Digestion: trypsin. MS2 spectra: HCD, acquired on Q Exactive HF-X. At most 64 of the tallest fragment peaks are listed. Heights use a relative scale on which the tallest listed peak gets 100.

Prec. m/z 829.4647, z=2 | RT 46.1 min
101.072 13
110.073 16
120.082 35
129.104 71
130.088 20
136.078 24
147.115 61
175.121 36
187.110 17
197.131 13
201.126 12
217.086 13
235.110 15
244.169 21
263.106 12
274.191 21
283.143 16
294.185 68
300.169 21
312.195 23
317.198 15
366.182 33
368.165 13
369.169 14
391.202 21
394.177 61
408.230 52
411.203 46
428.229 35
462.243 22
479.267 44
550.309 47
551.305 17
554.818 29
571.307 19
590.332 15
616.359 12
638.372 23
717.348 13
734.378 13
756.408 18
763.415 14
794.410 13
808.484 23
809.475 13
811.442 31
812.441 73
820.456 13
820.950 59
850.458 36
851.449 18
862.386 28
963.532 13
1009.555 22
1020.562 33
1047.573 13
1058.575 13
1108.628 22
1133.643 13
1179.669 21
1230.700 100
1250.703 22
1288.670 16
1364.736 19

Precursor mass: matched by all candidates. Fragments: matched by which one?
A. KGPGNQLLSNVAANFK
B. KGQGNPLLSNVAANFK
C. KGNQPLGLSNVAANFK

Option C.

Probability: 99%
Identified fragments: 1230.700: y12; 129.104: y1-H2O; 294.185: y2; 147.115: y1; 820.950: precursor-NH3++; 408.230: y3; 550.309: y5; 411.203: b4-NH3; 479.267: y4; 850.458: y8; 428.229: b4; 120.082: imm. F; 1020.562: y10; 554.818: b11++; 638.372: b6; 808.484: b8; 1108.628: b11; 1250.703: b13; 462.243: y4-NH3; 1009.555: b10; 391.202: y3-NH3; 1179.669: b12; 300.169: b3; 130.088: y1-NH3; 1364.736: b14; 756.408: b15++; 283.143: b3-NH3; 590.332: b12++; 763.415: y7; 820.456: precursor-H2O++; 101.072: imm. Q; 963.532: y9; 1133.643: y11; 201.126: int(LS)